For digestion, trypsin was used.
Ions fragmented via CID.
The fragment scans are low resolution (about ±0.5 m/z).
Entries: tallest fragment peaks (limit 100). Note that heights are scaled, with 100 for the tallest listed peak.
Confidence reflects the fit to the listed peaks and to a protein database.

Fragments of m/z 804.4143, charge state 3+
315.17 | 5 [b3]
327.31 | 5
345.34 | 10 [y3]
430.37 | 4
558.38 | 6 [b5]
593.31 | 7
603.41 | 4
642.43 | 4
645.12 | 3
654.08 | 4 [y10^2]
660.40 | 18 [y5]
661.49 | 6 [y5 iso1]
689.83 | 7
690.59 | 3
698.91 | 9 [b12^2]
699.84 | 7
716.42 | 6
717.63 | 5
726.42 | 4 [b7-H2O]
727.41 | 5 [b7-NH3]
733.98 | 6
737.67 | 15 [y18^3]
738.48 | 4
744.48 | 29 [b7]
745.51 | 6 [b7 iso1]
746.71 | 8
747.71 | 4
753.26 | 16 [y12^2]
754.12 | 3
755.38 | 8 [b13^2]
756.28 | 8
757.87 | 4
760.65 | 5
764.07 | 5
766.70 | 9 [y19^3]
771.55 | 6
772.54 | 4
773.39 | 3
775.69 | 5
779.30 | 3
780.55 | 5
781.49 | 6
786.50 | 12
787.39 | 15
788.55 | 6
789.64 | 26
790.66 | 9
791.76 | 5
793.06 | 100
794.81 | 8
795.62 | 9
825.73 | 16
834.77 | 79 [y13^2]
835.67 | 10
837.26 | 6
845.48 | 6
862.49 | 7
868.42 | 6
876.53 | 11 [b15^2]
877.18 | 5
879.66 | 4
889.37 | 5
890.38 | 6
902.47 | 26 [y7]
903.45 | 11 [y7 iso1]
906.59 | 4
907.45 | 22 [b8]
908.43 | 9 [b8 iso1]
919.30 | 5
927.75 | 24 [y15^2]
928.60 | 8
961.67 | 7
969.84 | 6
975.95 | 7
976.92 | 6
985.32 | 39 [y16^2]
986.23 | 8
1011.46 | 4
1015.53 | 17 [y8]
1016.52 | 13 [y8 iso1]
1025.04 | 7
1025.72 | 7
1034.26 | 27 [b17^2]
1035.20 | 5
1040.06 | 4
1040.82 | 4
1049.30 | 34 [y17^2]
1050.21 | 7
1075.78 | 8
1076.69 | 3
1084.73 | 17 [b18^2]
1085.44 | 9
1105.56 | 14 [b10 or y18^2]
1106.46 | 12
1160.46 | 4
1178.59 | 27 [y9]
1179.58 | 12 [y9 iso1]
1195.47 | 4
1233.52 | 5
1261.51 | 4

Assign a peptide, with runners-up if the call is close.
- NSLKDGEYPTKYLLEWETPK | probable

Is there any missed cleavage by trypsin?
Yes, 2; the enzyme did not cut after K4 and K11.